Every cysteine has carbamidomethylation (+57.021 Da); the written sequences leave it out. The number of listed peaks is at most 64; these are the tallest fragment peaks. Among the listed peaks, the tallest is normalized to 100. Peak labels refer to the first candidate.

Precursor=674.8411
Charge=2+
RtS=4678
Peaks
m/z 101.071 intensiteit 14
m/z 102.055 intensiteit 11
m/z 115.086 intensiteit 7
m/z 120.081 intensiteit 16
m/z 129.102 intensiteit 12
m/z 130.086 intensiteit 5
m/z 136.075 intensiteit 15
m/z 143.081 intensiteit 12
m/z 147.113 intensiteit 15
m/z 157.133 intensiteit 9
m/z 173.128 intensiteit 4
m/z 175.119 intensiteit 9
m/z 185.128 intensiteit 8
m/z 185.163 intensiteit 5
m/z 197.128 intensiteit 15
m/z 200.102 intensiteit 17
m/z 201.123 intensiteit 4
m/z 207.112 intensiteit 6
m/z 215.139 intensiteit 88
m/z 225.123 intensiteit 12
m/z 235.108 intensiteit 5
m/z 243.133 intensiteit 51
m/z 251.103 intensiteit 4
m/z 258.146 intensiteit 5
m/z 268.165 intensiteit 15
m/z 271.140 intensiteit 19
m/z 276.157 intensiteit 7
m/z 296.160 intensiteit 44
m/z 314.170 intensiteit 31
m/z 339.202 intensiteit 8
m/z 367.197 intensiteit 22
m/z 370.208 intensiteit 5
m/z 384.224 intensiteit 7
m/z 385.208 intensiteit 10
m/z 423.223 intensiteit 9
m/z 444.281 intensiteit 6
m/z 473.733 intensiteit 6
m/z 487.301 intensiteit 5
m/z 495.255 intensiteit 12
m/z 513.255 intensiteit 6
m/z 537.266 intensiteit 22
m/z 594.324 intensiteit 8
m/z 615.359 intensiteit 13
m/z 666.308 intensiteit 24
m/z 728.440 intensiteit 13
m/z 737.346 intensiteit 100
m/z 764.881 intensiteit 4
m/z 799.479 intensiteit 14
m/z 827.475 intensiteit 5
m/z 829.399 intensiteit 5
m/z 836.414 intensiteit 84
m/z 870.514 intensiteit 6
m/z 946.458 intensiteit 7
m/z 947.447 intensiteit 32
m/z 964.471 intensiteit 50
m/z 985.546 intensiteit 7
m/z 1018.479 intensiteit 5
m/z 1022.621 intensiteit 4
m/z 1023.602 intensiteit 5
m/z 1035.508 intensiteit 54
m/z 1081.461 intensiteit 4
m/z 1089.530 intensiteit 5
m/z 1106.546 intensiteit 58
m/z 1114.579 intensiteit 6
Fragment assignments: y1 at 147.11 | y2 at 276.16 | y3 at 423.22 | y4 at 537.27 | y5 at 666.31 | y6 at 737.35 | y7 at 836.41 | y8 at 964.47 | y9 at 1035.51 | y10 at 1106.55 | b2 at 243.13 | b3 at 314.17 | b4 at 385.21 | y1-H2O at 129.10 | y1-NH3 at 130.09 | y2-H2O at 258.15 | y8-H2O at 946.46 | y8-NH3 at 947.45 | y8-H2O++ at 473.73 | y9-NH3 at 1018.48 | b2-H2O at 225.12 | b3-H2O at 296.16 | b4-H2O at 367.20 | b5-H2O at 495.26 | b6-H2O at 594.32 | a1 at 102.06 | a2 at 215.14 | internal AA-CO at 115.09 | internal AA at 143.08 | internal LA-CO at 157.13 | internal LA at 185.13 | internal AQ at 200.10 | internal AAQ at 271.14 | internal AAQV at 370.21 | internal LAAQ at 384.22 | imm(Q) at 101.07 | imm(F) at 120.08
Rank 1: ELAAQVAENFEK [99%]
Elemental formula: C59H93N15O21
Error: +0.4 ppm
Share of listed intensity explained: 82%
Likely also present: FSEDAAIQAGLAR (2+), giving y1 at 175.12 | b2 at 235.11 | y5 at 487.30 | y6 at 615.36 | y7 at 728.44 | y8 at 799.48 | y9 at 870.51 | y10 at 985.55 | y11 at 1114.58

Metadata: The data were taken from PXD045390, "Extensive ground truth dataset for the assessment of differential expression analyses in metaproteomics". The protease used was trypsin. Fragmentation: HCD; instrument: Orbitrap Exploris 480.